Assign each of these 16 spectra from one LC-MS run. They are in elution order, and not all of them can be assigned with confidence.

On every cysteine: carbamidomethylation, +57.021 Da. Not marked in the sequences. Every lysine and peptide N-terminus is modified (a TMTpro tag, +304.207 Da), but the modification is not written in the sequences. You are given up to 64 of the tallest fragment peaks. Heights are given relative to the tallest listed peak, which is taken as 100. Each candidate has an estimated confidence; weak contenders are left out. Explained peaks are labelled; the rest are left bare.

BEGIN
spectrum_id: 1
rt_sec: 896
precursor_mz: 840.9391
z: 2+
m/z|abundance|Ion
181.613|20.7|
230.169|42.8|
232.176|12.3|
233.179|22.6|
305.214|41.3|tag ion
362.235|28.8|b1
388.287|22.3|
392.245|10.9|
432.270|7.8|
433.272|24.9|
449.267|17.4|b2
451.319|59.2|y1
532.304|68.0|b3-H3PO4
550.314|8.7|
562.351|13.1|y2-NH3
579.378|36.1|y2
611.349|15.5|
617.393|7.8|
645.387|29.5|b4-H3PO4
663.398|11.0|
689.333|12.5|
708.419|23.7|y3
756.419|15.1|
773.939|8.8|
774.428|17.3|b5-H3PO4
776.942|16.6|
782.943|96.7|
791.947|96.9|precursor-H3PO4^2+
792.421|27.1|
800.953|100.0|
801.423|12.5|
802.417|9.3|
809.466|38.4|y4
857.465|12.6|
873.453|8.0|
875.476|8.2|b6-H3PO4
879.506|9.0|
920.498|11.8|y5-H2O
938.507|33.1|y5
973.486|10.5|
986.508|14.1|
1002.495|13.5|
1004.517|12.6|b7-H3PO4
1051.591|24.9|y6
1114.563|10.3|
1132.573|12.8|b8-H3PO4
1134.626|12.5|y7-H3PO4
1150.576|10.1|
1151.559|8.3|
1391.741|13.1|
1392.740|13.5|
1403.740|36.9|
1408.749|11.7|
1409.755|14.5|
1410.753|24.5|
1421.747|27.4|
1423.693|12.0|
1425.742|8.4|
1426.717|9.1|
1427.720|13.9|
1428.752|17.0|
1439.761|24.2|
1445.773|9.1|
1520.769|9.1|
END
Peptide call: GST[Phospho]IETEQK
Confidence: 99%
Mods: phosphorylation on T3; Stretches of unproven order: none

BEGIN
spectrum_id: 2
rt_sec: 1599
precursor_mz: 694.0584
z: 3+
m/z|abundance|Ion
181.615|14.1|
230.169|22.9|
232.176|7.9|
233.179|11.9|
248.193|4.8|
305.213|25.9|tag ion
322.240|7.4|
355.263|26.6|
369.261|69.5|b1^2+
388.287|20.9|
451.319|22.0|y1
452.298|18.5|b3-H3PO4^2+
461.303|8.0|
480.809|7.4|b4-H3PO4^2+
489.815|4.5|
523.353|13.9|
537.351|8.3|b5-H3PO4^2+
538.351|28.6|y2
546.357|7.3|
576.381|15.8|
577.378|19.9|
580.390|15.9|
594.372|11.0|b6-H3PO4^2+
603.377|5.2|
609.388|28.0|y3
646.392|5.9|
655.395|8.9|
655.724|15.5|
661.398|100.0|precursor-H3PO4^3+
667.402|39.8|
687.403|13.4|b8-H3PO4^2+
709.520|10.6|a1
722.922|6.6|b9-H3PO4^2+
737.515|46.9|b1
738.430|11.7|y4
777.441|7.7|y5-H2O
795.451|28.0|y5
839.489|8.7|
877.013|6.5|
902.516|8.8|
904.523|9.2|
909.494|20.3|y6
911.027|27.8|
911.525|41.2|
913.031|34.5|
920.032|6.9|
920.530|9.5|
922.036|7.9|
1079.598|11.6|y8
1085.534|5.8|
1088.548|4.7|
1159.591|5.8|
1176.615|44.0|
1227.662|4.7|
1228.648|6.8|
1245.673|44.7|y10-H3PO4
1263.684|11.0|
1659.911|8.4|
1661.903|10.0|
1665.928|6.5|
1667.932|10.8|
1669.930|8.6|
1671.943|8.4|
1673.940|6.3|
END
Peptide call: KPS[Phospho]GLNGEASK
Confidence: 99%
Mods: phosphorylation on S3; Stretches of unproven order: P2-S3, G4-L5

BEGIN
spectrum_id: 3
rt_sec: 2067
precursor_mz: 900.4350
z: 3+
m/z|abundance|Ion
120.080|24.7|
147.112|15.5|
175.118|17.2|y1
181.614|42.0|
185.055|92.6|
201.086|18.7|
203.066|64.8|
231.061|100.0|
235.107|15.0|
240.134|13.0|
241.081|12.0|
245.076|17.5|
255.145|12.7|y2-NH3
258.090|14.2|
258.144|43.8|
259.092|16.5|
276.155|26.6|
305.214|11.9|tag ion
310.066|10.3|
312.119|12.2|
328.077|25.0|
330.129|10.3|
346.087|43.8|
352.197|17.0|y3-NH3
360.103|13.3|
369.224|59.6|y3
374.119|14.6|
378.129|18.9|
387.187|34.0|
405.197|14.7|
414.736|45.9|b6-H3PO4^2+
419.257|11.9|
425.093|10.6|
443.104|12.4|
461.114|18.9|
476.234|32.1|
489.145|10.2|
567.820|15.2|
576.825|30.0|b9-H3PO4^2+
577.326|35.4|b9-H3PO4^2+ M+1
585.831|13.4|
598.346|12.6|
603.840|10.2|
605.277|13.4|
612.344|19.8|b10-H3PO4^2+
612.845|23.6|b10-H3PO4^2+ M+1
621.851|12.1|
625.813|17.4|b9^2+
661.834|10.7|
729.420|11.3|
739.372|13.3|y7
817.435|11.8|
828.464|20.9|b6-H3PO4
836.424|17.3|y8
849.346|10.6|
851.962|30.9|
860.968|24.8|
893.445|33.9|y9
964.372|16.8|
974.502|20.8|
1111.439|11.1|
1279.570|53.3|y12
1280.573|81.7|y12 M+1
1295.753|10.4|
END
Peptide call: RPGGSS[Phospho]PLNAVPCEGPPGSEPPR
Confidence: 80%
Runners-up: RPGGS[Phospho]SPLNAVPCEGPPGSEPPR [10%]
Same sequence; the site is what is uncertain.

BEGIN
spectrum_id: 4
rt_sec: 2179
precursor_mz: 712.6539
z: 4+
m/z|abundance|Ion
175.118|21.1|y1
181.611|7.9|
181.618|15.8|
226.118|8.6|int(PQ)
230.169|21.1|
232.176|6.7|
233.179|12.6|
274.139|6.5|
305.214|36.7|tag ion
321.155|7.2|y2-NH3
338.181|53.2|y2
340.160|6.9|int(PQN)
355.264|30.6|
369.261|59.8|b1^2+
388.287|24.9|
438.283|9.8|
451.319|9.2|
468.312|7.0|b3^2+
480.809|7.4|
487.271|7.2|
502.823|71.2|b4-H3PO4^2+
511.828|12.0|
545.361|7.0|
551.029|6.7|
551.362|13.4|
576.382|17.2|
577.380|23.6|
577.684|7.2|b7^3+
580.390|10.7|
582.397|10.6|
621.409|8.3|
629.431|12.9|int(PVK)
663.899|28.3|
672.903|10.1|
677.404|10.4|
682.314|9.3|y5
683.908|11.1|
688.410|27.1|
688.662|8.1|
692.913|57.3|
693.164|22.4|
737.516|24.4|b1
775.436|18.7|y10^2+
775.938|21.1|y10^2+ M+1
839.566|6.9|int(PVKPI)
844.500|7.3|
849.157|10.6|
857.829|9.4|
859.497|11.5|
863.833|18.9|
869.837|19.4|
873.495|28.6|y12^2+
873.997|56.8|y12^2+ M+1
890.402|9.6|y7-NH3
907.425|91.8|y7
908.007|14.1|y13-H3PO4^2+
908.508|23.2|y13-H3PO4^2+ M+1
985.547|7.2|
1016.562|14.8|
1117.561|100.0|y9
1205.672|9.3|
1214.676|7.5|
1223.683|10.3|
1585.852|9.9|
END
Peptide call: KPTS[Phospho]PVKPIPQNTEYR
Confidence: 99%
Mods: phosphorylation on S4; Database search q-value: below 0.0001; Stretches of unproven order: P2-T3, P5-V6, P8-I9, P10-Q11, N12-E14

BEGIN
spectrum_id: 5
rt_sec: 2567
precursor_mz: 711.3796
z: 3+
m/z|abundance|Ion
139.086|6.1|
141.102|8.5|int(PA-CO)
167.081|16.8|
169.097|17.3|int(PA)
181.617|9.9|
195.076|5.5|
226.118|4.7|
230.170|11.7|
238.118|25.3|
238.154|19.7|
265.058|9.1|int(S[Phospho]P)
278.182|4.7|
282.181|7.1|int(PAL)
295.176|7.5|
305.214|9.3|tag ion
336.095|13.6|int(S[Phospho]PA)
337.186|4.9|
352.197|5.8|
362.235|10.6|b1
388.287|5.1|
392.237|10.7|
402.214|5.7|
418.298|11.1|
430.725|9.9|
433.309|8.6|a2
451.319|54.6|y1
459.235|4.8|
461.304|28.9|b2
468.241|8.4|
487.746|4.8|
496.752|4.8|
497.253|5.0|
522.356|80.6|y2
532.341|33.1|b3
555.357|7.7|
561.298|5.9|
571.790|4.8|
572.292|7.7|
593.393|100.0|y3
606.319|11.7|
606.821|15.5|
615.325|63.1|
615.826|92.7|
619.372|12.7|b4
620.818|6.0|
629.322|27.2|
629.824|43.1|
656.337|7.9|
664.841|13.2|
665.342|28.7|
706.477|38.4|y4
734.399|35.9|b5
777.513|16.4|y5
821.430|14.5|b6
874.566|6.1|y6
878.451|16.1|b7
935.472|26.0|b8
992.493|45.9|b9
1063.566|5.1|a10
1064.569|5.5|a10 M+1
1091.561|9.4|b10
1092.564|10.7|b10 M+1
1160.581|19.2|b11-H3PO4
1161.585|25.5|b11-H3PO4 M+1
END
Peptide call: GVASDSGGGVS[Phospho]PALAAK
Confidence: 99%
Mods: phosphorylation on S11; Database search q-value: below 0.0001; Stretches of unproven order: none

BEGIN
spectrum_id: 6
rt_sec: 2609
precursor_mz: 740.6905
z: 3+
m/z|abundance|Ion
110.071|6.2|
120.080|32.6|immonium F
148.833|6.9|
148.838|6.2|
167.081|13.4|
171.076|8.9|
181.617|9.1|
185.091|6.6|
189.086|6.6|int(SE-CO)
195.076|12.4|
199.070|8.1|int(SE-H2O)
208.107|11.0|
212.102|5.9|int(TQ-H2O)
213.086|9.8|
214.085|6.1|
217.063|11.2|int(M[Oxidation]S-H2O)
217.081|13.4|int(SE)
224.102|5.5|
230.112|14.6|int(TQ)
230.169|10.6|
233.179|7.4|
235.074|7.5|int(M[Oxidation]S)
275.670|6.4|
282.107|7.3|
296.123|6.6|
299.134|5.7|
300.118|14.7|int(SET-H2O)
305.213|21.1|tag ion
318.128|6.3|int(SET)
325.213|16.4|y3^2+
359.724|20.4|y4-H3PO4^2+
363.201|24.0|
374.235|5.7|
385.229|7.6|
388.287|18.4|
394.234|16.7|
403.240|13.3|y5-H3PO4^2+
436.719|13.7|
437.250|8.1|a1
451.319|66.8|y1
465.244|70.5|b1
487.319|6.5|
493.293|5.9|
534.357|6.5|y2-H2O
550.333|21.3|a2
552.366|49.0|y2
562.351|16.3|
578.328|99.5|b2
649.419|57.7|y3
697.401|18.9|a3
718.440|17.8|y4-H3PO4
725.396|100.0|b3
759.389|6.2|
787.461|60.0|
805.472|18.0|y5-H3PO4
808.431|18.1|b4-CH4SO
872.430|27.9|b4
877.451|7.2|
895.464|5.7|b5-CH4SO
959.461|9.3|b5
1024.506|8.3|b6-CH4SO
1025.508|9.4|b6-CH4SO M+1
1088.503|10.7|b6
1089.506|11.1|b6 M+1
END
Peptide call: CIFM[Oxidation]SETQSS[Phospho]PTK
Confidence: 98%
Mods: oxidation on M4 and phosphorylation on S10; Stretches of unproven order: T7-S10

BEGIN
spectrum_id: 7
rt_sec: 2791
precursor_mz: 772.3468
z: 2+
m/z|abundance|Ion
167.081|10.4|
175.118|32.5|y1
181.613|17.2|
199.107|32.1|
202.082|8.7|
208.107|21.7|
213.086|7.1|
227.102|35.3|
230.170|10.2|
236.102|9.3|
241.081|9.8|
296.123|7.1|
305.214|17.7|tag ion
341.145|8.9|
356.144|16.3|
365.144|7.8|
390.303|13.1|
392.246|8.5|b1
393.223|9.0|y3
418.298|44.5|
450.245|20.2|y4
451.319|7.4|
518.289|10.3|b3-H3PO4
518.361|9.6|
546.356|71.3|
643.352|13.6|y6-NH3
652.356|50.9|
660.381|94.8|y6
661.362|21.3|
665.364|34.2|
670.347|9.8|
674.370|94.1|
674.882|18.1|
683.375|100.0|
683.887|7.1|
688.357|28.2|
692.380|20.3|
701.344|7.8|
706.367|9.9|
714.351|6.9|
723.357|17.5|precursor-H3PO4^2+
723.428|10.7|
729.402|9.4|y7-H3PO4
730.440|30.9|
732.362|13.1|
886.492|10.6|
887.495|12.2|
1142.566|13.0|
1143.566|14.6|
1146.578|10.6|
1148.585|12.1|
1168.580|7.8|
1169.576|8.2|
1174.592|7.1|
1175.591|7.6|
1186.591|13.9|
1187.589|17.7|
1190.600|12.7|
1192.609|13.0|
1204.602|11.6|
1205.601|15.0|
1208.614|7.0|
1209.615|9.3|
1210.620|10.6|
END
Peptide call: SGS[Phospho]TS[Phospho]PLGFAR
Confidence: 75%
Runners-up: SGST[Phospho]S[Phospho]PLGFAR [15%]
Same sequence; the site is what is uncertain.

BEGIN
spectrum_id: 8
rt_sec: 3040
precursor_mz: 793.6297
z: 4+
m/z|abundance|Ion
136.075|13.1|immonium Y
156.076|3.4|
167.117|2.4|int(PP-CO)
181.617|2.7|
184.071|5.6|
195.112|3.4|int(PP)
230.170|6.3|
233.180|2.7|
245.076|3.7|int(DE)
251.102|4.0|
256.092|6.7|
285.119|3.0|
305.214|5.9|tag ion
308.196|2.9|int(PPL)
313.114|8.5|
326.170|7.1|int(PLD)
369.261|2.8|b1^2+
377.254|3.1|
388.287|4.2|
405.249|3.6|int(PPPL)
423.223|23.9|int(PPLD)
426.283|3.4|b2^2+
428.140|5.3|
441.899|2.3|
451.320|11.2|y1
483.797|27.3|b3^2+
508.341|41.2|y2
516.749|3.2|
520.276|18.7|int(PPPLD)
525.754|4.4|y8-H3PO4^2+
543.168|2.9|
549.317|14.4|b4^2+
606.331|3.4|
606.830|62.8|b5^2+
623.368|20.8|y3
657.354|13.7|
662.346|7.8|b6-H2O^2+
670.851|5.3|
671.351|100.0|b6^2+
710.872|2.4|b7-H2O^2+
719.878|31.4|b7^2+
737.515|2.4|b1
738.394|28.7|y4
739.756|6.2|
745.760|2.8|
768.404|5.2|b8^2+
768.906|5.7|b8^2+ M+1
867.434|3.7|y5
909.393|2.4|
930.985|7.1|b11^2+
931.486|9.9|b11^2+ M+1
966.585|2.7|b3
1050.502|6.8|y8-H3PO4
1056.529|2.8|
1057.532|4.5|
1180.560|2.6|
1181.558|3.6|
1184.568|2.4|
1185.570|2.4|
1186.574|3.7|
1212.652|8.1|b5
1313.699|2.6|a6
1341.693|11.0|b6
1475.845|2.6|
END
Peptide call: KNDMDEPPPLDYGS[Phospho]GEDDGK
Confidence: 95%
Runners-up: KNDMDEPPPLDY[Phospho]GSGEDDGK [5%]
Same sequence; the site is what is uncertain.
Mods: phosphorylation on S14; Stretches of unproven order: P9-D11, Y12-G15

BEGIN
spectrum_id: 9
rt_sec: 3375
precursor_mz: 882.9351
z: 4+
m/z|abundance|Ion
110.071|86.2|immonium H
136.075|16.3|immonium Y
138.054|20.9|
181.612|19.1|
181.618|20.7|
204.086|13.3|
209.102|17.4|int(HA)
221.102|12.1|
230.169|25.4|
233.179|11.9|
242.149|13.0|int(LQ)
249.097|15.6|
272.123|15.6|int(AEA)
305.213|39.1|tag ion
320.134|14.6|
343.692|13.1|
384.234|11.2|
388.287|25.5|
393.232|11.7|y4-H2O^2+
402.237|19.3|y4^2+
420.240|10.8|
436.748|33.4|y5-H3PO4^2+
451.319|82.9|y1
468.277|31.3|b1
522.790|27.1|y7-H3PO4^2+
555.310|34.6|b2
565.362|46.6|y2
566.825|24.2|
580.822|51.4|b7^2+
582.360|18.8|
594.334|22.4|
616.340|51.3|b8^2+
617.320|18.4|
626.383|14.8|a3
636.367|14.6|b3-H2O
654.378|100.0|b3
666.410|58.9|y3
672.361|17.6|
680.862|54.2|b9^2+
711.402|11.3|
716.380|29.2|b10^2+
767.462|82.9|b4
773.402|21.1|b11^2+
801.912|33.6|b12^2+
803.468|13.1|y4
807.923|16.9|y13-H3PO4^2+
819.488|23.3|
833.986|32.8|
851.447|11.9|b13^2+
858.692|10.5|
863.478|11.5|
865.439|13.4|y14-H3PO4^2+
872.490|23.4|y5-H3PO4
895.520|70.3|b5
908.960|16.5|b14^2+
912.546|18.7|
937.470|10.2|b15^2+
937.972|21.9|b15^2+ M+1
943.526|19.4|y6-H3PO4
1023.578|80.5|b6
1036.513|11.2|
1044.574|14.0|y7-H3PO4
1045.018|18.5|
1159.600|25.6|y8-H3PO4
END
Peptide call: YSVLQQHAEANGVDGVDALDTAS[Phospho]HTNK
Confidence: 99%
Mods: phosphorylation on S23; Stretches of unproven order: V16-S23

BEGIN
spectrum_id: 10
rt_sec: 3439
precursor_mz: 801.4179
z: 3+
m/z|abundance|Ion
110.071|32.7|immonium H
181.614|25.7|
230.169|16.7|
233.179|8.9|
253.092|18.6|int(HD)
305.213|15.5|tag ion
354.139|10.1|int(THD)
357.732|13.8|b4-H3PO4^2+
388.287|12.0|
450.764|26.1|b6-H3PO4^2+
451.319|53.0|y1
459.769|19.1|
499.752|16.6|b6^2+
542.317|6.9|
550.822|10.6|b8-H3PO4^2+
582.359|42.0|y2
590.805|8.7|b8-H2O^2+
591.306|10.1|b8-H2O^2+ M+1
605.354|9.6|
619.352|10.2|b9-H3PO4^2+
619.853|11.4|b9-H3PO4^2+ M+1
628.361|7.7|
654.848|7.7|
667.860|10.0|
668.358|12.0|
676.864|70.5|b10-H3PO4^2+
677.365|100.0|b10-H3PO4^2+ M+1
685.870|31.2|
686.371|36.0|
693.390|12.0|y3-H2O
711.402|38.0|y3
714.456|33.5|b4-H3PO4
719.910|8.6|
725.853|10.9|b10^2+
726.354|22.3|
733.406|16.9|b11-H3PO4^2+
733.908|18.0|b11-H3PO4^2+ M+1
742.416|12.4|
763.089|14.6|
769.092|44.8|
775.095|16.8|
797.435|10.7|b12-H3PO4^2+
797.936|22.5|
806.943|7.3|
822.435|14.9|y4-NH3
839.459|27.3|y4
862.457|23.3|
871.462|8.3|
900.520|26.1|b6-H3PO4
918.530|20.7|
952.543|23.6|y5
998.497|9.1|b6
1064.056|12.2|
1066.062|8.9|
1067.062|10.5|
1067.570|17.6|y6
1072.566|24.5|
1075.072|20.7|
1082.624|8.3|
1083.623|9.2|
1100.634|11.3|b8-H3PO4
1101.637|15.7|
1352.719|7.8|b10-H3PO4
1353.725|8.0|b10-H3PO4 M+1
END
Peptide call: LRGT[Phospho]ADVTHDLQEMK
Confidence: 99%
Mods: phosphorylation on T4; Stretches of unproven order: L1-D6, V7-H9

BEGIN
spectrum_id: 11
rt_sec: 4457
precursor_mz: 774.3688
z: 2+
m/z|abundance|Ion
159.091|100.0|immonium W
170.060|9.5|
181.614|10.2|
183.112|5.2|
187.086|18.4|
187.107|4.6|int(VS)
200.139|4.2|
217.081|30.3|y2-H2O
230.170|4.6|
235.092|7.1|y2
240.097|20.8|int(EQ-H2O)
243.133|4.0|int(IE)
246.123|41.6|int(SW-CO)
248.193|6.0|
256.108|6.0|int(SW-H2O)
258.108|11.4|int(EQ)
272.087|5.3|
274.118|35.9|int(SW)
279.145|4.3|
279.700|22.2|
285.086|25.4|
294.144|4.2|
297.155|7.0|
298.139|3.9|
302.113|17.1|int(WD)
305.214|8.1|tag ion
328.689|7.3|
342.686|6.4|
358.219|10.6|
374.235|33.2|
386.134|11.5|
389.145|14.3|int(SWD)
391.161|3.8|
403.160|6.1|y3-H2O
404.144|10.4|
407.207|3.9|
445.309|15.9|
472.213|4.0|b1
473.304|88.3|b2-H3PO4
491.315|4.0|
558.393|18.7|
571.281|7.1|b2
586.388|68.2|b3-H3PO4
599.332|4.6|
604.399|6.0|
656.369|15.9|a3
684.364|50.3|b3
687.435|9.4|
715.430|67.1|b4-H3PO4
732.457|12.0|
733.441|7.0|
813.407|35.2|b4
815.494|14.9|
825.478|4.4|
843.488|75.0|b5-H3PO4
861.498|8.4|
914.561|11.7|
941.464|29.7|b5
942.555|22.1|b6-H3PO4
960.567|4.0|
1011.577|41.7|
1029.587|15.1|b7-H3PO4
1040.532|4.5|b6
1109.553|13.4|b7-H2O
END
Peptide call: S[Phospho]VIEQVSWDT
Confidence: 99%
Mods: phosphorylation on S1; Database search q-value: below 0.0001; Stretches of unproven order: S7-W8, D9-T10

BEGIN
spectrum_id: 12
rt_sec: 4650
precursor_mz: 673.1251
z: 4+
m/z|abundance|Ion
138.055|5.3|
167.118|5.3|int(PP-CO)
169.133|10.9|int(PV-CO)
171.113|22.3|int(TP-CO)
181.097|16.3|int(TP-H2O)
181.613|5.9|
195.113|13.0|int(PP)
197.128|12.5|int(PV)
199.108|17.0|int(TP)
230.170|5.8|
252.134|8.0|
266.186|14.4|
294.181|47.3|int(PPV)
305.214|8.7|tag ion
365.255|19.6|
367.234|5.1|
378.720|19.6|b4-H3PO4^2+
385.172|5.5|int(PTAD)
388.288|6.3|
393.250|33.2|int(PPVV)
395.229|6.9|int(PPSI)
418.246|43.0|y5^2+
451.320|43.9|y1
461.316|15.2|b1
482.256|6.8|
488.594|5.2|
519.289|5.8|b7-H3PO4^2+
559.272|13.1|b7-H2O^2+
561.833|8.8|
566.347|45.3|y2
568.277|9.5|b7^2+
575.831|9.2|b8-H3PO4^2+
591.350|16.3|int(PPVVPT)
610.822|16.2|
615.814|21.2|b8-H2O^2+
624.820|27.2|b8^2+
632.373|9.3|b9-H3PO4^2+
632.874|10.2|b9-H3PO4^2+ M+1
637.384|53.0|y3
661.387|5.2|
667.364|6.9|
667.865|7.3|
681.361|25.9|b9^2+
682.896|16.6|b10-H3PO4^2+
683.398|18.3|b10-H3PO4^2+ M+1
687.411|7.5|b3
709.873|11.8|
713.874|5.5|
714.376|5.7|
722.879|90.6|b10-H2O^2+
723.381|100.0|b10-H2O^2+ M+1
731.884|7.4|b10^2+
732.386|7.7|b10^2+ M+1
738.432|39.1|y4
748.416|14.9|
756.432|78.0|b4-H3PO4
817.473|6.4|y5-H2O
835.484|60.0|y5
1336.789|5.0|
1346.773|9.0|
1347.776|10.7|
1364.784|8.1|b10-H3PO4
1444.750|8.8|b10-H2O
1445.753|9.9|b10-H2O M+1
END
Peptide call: RPES[Phospho]PPSILTPPVVPTADK
Confidence: 99%
Mods: phosphorylation on S4; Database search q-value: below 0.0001; Stretches of unproven order: P2-E3, S4-S7, P11-V14

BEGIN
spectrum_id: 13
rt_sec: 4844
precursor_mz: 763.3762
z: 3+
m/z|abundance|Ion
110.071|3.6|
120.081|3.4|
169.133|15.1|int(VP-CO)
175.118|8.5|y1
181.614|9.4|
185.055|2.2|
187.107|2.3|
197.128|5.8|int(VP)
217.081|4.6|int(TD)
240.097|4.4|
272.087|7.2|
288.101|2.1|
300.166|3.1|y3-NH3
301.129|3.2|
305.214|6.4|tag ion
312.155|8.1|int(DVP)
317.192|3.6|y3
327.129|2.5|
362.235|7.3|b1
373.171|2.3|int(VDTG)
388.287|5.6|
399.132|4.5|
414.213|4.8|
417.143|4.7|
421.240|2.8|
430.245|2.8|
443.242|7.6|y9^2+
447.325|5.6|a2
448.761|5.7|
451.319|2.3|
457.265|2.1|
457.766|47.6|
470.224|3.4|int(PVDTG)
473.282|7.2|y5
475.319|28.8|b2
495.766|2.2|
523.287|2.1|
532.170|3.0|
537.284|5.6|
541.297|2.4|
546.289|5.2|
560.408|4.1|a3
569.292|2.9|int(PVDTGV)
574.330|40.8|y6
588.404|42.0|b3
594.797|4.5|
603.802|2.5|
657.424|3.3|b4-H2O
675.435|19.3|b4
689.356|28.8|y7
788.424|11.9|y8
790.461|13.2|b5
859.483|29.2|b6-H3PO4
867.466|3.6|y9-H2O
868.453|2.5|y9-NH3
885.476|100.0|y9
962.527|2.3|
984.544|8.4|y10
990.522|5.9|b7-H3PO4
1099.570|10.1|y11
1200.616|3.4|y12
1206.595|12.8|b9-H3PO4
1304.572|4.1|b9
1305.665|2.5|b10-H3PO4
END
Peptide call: GLLSDS[Phospho]MTDVPVDTGVAAR
Confidence: 99%
Mods: phosphorylation on S6; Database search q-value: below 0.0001; Stretches of unproven order: S6-M7, G15-V16

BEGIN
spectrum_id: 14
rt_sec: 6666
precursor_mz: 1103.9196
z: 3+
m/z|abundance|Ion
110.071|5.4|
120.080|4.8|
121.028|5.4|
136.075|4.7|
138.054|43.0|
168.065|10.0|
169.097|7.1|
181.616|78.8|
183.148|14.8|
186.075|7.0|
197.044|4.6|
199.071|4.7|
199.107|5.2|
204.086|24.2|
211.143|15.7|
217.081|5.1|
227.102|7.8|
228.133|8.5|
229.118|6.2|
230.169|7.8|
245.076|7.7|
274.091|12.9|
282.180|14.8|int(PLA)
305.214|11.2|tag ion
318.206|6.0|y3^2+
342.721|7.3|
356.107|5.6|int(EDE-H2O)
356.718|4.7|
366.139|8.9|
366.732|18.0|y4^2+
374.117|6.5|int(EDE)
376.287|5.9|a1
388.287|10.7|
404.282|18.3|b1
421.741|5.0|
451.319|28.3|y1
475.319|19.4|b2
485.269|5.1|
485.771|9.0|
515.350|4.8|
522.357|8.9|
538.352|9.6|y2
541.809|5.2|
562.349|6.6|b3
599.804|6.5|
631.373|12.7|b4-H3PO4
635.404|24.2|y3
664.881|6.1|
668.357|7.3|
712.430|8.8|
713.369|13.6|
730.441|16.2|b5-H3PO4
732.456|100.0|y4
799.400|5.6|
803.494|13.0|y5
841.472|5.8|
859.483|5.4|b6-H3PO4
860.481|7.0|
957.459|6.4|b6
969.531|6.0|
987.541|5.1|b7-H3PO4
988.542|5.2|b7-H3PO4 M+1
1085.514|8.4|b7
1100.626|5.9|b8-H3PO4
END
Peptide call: VASS[Phospho]VEQLNIIEDEVSQPLAAPPSK
Confidence: 95%
Mods: phosphorylation on S4; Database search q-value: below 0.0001; Stretches of unproven order: S4-E6, L8-A20

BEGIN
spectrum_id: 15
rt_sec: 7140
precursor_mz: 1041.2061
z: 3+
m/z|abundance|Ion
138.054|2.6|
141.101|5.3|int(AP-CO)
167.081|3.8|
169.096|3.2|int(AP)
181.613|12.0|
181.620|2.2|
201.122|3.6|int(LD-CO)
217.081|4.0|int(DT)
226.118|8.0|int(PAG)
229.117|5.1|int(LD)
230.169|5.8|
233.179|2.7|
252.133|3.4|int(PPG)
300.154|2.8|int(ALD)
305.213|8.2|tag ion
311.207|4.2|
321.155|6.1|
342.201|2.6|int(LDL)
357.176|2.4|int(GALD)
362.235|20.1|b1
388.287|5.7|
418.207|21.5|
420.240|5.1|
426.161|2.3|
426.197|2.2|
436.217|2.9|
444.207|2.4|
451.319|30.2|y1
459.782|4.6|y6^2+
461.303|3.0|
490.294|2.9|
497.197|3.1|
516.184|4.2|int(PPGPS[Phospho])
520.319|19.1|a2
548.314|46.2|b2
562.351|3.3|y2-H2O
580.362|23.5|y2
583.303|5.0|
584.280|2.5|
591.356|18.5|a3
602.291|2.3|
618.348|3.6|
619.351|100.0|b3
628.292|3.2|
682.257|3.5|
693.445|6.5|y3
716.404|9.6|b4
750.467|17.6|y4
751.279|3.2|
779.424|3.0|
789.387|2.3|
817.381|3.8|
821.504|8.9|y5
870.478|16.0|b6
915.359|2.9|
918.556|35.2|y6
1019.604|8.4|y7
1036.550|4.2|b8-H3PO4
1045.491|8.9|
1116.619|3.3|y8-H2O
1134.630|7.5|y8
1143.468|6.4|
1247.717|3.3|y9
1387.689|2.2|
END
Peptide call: GWAPPGPS[Phospho]PSSGALDLLDTPAGLEK
Confidence: 80%
Runners-up: GWAPPGPSPSS[Phospho]GALDLLDTPAGLEK [10%]; GWAPPGPSPS[Phospho]SGALDLLDTPAGLEK [5%]
Same sequence; the site is what is uncertain.

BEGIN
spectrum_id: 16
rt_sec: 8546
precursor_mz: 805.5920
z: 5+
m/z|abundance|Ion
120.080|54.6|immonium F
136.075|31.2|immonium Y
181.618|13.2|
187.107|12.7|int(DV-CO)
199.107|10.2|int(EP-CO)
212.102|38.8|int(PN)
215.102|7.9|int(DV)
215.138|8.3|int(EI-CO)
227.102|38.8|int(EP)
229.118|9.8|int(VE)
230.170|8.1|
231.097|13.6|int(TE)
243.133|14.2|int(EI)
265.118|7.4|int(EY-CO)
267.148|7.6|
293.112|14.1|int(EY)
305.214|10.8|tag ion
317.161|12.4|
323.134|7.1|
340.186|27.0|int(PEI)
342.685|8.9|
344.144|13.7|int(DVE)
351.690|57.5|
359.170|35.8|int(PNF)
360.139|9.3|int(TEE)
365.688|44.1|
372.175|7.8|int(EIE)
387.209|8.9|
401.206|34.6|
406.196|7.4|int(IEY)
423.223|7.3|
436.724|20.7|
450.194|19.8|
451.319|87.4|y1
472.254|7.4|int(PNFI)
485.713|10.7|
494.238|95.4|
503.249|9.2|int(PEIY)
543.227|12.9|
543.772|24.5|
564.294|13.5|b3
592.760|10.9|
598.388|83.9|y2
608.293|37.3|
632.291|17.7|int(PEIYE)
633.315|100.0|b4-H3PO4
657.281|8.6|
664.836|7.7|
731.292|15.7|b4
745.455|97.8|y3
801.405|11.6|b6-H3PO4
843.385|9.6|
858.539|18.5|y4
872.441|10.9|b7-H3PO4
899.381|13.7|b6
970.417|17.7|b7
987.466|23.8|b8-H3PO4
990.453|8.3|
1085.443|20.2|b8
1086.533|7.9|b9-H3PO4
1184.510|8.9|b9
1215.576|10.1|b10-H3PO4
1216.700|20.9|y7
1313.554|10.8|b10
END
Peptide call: GSDS[Phospho]PAADVEIEYVTEEPEIYEPNFIFFK
Confidence: 90%
Mods: phosphorylation on S4; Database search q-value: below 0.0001; Stretches of unproven order: G1-D3, P5-A6, I11-E22, P23-F25

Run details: The biological material was derived from Homo sapiens. Urea lysis, reduction/alkylation, LysC/trypsin digestion, TMT16 labelling, pooling, Fe-NTA phosphopeptide enrichment, StageTip desalting; hrMS2 on Orbitrap Eclipse (flow-through fractionated by basic reverse phase for RTS-SPS-MS3). Sample details: strain: RPE1; material: cells; tmt mix: wild type and Cdh1 mutant, barasertib and untreated. The digesting enzyme was trypsin. Run on Orbitrap Eclipse, fragmented with HCD.